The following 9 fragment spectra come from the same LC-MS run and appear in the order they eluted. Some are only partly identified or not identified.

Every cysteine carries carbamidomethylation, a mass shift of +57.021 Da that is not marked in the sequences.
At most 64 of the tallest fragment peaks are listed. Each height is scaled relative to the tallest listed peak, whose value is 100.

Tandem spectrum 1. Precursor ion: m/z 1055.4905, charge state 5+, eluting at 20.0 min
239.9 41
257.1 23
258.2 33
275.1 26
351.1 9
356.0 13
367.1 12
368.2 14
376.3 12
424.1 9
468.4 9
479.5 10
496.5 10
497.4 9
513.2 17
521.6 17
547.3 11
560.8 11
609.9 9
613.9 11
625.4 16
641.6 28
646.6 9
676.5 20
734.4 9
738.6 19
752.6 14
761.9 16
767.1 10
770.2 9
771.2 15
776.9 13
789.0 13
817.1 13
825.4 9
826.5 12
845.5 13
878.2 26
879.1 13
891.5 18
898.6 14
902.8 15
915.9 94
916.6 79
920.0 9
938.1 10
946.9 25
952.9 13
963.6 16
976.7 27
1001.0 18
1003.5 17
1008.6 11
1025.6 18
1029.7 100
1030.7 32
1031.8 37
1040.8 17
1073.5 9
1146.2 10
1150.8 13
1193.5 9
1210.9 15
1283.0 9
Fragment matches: none
Likeliest peptide: no confident match
Precursor neutral mass: 5272.416 Da

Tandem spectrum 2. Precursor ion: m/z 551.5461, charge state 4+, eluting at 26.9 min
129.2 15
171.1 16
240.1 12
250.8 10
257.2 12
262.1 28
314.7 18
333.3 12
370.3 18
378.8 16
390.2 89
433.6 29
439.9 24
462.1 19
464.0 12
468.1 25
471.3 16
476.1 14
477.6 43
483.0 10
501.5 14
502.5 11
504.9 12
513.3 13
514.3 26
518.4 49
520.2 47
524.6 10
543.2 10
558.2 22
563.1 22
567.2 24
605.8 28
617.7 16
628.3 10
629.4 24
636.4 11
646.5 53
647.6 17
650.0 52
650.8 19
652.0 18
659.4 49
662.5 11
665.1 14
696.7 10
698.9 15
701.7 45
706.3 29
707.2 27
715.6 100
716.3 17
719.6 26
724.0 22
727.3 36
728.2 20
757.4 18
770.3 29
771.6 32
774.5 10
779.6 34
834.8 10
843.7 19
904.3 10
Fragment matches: none
Likeliest peptide: not identified
Precursor neutral mass: 2202.155 Da

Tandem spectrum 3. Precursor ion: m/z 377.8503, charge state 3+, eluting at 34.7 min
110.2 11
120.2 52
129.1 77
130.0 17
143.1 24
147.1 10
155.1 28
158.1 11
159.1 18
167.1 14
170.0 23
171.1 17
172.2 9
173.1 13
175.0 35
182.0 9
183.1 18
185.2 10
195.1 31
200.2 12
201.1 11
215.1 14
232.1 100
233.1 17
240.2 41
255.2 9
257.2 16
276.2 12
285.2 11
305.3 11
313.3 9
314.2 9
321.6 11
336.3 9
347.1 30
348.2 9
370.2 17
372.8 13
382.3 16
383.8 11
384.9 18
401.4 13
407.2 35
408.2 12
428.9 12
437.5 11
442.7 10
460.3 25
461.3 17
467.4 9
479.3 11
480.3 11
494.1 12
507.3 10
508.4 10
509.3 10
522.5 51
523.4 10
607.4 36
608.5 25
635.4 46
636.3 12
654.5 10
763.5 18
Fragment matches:
110.2	Imm-H
120.2	Imm-F
158.1	y1-NH3
175.0	y1
183.1	b2-NH3
215.1	y2-NH3
232.1	y2
347.1	y3
370.2	b4-H2O
372.8	y6 2+
401.4	y7 2+
460.3	y4
479.3	b9 2+
607.4	y5
Likeliest peptide: QAMGHFLDGR
How sure: 0.99
Bond coverage: 7 of 9 | Precursor neutral mass: 1130.529 Da | Residues the ladder does not order: Q1-M3

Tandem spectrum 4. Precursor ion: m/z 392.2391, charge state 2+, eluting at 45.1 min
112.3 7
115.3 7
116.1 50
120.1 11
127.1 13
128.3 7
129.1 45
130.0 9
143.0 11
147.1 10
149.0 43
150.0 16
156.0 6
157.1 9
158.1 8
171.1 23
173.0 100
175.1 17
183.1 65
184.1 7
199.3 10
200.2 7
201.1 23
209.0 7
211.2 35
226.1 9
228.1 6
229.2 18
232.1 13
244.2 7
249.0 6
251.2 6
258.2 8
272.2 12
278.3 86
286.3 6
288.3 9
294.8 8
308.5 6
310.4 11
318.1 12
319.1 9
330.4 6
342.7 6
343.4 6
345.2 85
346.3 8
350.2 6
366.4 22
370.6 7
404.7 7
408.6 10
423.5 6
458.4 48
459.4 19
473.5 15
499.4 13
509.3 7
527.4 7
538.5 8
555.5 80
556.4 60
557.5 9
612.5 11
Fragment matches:
157.1	y1-H2O
175.1	y1
201.1	a2
211.2	b2-H2O
229.2	b2
232.1	y2
278.3	y5 2+
345.2	y3
458.4	y4
459.4	y4 isotope
555.5	y5
Likeliest peptide: IDPLIGR
How sure: 0.80
Precursor neutral mass: 782.464 Da

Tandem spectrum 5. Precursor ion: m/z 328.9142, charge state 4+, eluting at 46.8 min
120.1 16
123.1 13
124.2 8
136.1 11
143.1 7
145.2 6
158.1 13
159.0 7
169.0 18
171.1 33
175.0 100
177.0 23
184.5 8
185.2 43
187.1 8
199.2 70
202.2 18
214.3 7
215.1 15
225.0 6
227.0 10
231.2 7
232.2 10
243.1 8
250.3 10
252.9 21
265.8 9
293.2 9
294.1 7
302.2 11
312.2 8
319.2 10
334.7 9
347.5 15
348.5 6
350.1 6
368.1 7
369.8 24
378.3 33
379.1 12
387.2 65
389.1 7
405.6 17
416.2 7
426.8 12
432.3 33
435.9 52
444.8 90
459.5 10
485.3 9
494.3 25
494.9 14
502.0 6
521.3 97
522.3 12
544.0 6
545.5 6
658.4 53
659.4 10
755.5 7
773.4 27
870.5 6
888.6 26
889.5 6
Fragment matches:
158.1	y1-NH3
175.0	y1
185.2	y3 2+
199.2	b6 2+
243.1	b7 2+ or y4 2+
293.2	b8 2+
494.3	y9 2+
521.3	b12 2+
Likeliest peptide: PGGGGASTLMDPPR
How sure: 0.40
Precursor neutral mass: 1311.628 Da

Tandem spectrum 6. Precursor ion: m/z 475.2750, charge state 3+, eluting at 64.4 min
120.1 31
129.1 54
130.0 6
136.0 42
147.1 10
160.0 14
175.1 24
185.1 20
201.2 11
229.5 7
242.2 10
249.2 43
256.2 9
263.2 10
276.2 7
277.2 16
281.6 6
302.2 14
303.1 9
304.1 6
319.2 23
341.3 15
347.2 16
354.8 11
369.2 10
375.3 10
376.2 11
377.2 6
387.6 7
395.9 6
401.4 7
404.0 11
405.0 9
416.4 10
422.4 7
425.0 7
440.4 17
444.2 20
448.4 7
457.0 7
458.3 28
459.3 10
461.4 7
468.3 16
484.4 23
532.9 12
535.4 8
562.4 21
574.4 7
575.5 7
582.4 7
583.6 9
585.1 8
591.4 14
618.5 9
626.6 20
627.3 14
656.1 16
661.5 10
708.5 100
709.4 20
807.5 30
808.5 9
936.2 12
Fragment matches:
136.0	Imm-Y
175.1	y1
249.2	a2
277.2	b2
354.8	y5 2+
376.2	b3
448.4	y3
461.4	a4
468.3	y7 2+
574.4	y9 2+
656.1	y10 2+
708.5	y5
709.4	y5 isotope
807.5	y6
808.5	y6 isotope
Likeliest peptide: IYVIKVPYCLR
How sure: 0.95
Bond coverage: 8 of 10 | Precursor neutral mass: 1422.803 Da | Residues the ladder does not order: P7-Y8, C9-L10

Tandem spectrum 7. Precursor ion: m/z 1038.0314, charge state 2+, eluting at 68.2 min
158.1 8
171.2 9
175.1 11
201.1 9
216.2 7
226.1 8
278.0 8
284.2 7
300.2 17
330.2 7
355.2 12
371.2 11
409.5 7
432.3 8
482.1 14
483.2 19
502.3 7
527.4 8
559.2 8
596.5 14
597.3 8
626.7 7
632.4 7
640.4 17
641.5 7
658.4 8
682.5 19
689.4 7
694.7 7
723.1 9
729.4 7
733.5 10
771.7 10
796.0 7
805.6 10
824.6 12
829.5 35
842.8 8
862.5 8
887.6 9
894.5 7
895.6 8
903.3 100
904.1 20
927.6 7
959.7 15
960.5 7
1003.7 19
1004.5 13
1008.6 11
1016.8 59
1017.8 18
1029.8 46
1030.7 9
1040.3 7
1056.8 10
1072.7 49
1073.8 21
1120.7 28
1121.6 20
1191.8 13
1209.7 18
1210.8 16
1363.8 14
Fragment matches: none
Likeliest peptide: unidentified
Precursor neutral mass: 2074.048 Da

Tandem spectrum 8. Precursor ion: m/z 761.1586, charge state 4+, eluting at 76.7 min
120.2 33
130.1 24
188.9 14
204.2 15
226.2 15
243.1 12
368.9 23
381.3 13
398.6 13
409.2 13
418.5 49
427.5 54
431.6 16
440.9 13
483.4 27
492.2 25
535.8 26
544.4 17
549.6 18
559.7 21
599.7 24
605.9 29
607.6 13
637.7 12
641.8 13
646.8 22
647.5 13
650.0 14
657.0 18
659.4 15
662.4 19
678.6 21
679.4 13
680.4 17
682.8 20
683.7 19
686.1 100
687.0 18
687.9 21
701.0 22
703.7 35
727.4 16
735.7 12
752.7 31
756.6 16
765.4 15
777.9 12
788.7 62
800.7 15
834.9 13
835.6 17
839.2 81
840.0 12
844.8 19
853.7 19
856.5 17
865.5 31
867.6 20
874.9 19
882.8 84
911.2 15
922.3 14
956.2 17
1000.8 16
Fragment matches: none
Likeliest peptide: unknown
Precursor neutral mass: 3040.605 Da

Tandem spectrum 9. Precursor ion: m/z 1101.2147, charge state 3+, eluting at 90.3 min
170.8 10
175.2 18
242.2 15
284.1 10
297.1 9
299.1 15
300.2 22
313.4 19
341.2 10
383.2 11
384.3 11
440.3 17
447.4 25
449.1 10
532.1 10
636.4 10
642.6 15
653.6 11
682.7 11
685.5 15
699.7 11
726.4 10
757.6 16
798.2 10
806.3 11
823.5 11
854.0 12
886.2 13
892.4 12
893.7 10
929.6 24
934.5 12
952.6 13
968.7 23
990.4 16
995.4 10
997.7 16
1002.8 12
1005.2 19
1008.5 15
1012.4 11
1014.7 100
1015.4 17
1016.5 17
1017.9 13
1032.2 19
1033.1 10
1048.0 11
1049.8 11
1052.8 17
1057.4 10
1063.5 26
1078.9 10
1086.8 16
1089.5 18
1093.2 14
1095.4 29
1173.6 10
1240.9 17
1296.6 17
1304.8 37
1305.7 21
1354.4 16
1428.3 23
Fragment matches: none
Likeliest peptide: none found
Precursor neutral mass: 3300.622 Da

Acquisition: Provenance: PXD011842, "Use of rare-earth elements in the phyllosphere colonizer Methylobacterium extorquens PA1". Derived from Methylorubrum extorquens PA1. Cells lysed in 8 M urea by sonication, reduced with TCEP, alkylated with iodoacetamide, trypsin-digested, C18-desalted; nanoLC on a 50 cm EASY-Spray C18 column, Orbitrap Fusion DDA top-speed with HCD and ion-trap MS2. The sample: strain: PA1; material: bacterial cells. Digested with trypsin. Instrument: Orbitrap Fusion, HCD. Fragments were measured at unit resolution, so match them within 0.5 m/z.